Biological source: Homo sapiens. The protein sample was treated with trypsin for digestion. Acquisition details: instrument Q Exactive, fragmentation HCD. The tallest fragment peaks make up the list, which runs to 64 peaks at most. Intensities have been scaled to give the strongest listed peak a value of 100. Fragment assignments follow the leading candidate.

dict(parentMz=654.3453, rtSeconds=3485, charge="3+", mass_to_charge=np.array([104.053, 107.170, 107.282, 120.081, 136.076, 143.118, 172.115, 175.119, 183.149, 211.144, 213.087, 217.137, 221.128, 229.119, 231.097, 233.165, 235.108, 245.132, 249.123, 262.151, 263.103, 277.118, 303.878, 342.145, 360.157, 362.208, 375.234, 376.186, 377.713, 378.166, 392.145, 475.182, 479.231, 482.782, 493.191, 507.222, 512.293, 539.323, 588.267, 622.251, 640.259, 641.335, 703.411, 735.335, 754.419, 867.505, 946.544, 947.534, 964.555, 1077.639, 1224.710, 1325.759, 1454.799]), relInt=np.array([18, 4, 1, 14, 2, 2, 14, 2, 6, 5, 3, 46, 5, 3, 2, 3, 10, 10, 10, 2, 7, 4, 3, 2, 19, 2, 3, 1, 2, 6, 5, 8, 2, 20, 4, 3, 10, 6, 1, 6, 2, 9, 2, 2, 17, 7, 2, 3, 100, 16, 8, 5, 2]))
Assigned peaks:
ion	m/z
immonium M	104.053
immonium F	120.081
y1	175.119
LP-CO internal	183.149
LP internal	211.144
ET-H2O internal	213.087
a2	217.137
TF-CO internal	221.128
LD internal	229.119
ET internal	231.097
DF-CO internal	235.108
b2	245.132
TF internal	249.123
y2	262.151
DF internal	263.103
FE internal	277.118
b3-H2O	342.145
b3	360.157
TFL internal	362.208
y3	375.234
LDF internal	376.186
y6++	377.713
FET internal	378.166
DFE internal	392.145
a4	479.231
y8++	482.782
DFET internal	493.191
b4	507.222
y4	512.293
y9++	539.323
y5	641.335
PILQ[Deamidated]HI internal	703.411
y6	754.419
y7	867.505
y8-H2O	946.544
y8-NH3	947.534
y8	964.555
y9	1077.639
y10	1224.710
y11	1325.759
y12	1454.799
Peptide matches:
1. MLDFETFLPILQ[Deamidated]HISR (confidence 99%)
Chemical formula: C91H141N21O25S | Calculated mass: 1960.0128 Da | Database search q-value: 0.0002 | From protein: Myosin light chain 4 (MYL4, P12829) | Species: Homo sapiens